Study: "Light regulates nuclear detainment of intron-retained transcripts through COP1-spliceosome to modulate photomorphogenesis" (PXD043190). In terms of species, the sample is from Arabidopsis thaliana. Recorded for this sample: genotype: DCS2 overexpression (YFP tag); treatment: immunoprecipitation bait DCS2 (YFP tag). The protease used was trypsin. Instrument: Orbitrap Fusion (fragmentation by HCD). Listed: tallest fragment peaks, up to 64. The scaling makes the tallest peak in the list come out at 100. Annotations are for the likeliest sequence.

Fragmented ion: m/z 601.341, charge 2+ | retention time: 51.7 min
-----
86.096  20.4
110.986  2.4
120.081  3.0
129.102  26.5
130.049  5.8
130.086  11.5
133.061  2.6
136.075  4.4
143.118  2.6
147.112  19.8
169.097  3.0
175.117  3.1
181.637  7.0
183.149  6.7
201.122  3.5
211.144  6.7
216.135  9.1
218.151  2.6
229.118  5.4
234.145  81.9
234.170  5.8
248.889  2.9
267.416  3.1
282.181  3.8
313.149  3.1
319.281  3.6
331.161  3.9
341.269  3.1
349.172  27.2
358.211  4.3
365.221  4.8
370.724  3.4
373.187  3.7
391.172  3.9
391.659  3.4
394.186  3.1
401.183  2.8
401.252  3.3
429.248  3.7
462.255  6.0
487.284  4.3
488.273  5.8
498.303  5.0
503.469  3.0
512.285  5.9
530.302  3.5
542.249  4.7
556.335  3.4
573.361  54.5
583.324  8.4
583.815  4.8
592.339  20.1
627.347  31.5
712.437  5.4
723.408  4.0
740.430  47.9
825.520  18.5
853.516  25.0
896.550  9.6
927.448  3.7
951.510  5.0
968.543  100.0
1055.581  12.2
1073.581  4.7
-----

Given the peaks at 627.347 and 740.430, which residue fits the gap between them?
Subtraction gives 113.083, which matches the residue mass of leucine or isoleucine (L/I) (113.084).

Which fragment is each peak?
- 147.112: y1
- 234.145: y2
- 349.172: y3
- 462.255: y4
- 498.303: b4
- 627.347: b5
- 740.430: b6
- 370.724: b6^2
- 853.516: b7
- 968.543: b8
- 1055.581: b9
- 129.102: y1-H2O
- 130.086: y1-NH3
- 216.135: y2-H2O
- 331.161: y3-H2O
- 723.408: b6-NH3
- 951.510: b8-NH3
- 341.269: a3
- 712.437: a6
- 825.520: a7
- 592.339: precursor-H2O^2
- 201.122: int(VE-CO)
- 229.118: int(VE)
- 86.096: immonium L/I

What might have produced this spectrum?
RLVEELIDSK
Confidence: secure, 99%
Not ruled out: nothing close